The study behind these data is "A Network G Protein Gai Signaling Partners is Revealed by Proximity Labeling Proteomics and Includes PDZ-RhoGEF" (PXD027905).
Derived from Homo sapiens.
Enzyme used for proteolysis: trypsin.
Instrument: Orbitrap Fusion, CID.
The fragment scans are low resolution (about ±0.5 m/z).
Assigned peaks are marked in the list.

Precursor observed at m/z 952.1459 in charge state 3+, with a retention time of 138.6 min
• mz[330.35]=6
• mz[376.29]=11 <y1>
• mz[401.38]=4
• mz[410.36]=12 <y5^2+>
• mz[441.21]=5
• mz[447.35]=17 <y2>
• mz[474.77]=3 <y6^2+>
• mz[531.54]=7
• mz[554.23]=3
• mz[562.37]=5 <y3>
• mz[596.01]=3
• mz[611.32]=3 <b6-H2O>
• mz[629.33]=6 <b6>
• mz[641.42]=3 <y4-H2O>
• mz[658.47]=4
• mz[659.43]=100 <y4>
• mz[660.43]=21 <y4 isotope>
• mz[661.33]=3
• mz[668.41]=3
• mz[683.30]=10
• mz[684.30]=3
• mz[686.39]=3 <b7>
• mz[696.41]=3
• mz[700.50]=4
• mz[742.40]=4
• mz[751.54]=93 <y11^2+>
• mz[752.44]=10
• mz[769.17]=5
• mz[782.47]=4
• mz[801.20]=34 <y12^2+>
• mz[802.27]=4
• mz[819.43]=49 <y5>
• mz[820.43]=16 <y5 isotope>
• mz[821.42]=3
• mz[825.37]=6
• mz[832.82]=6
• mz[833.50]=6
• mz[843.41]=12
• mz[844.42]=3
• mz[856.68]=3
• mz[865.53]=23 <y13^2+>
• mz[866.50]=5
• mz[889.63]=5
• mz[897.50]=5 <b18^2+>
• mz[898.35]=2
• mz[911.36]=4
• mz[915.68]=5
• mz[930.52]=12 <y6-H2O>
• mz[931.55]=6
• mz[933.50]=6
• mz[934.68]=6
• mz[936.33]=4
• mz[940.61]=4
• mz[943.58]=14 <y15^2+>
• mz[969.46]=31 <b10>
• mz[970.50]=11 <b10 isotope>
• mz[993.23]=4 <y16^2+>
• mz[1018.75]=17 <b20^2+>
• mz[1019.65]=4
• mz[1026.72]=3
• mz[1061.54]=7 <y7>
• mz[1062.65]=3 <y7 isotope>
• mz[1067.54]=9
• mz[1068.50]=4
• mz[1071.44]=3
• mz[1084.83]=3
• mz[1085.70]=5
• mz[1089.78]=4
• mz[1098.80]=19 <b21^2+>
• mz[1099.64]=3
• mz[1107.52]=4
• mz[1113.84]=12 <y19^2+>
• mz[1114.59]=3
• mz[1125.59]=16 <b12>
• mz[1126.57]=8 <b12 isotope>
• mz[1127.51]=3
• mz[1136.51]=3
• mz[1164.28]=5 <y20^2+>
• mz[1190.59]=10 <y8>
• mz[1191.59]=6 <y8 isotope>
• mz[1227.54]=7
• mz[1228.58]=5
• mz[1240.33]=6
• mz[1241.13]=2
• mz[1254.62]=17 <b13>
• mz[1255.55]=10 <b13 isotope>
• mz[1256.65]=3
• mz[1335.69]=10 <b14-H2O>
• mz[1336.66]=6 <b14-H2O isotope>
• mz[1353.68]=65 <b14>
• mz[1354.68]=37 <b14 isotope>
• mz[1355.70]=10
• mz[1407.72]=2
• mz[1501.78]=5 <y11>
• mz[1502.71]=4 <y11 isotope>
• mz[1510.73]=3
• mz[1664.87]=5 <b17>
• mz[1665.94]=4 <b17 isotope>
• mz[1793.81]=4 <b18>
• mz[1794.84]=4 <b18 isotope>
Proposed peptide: LEGDLTGPSVGVEVPDVELEC(cam)PDAK(tmt) [very high]
Modifications: carbamidomethylation on C21 and a TMT 6/10/11-plex tag on K25 | Molecular formula: C120[13C]4H201N28[15N]O45S | Calculated monoisotopic mass: 2853.4157 Da | Precursor error: +0.1 ppm | Share of listed intensity explained: 74% | Bonds covered: 16 of 24 | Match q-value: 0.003 | Taxon: Homo sapiens | Order not fixed by the main ion series: L1-L5, P8-S9, G11-V12, P15-V17